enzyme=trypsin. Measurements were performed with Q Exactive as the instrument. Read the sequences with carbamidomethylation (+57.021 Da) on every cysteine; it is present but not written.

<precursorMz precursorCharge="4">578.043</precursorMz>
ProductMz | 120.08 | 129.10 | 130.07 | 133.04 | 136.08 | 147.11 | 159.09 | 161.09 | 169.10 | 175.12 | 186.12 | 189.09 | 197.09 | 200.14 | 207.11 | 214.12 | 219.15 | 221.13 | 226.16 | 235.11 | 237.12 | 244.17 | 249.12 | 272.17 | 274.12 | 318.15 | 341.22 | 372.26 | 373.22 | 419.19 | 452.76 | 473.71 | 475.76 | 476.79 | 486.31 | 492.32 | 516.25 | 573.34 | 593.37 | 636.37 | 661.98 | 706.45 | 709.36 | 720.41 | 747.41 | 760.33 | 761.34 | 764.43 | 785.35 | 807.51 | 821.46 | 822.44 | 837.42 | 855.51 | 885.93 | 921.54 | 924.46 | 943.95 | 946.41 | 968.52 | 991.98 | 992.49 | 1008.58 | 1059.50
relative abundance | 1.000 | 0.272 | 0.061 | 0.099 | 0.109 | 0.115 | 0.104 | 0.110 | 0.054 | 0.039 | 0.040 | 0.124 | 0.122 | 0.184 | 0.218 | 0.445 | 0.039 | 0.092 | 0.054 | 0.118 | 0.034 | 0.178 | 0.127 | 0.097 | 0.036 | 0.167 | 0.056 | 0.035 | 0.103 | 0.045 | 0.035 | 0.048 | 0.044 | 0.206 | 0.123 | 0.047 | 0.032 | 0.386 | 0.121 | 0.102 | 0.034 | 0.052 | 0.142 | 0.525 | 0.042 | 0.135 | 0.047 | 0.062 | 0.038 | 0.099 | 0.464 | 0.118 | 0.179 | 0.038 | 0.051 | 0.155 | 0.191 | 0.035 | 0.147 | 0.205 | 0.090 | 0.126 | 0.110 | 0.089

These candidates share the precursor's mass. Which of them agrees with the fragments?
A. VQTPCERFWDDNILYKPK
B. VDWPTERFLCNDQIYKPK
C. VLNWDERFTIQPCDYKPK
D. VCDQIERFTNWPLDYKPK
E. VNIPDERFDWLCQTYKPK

E - VNIPDERFDWLCQTYKPK. b and y ions that find a matching peak: 3 for A, 4 for B, 4 for C, 3 for D and 9 for E.

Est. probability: 0.99
Assigned peaks:
m/z 120.08: F immonium
m/z 129.10: y1-H2O
m/z 133.04: C(cam) immonium
m/z 136.08: Y immonium
m/z 147.11: y1
m/z 159.09: W immonium
m/z 186.12: a2
m/z 197.09: b2-NH3
m/z 214.12: b2
m/z 226.16: y2-H2O
m/z 244.17: y2
m/z 372.26: y3
m/z 636.37: y5
m/z 747.41: y6-NH3
m/z 760.33: int. PDERFD
m/z 764.43: y6
m/z 885.93: y13^2+
m/z 924.46: y7
m/z 991.98: y15^2+